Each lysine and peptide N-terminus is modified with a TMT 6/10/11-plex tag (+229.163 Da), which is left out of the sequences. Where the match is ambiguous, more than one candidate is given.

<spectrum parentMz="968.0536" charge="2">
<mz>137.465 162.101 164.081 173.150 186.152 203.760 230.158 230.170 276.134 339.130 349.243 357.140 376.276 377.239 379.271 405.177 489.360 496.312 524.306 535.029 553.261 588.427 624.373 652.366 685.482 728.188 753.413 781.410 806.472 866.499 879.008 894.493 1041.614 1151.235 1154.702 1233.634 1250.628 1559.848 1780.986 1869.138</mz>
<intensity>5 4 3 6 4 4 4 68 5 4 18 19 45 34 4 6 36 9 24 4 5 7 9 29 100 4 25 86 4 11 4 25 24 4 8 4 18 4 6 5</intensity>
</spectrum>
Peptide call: FFQELPGSDPVLK
ID confidence: 99%
PTMs: only the fixed ones
Precursor error: +0.4 ppm
Matched intensity: 89%
Peak assignments: cleaved tag (230.170), internal FQ (276.134), a1 (349.243), internal PGSD (357.140), y1 (376.276), b1 (377.239), internal FQE (405.177), y2 (489.360), a2 (496.312), b2 (524.306), internal PGSDPV (553.261), y3 (588.427), a3 (624.373), b3 (652.366), y4 (685.482), a4 (753.413), b4 (781.410), a5 (866.499), b5 (894.493), y8 (1041.614), y9 (1154.702), b9 (1250.628)

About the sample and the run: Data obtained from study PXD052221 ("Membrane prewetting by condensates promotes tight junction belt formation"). Sample origin: Canis lupus familiaris. Experimental condition: strain: MDCK-II. Protease: trypsin. Instrument of acquisition: Orbitrap Fusion Lumos.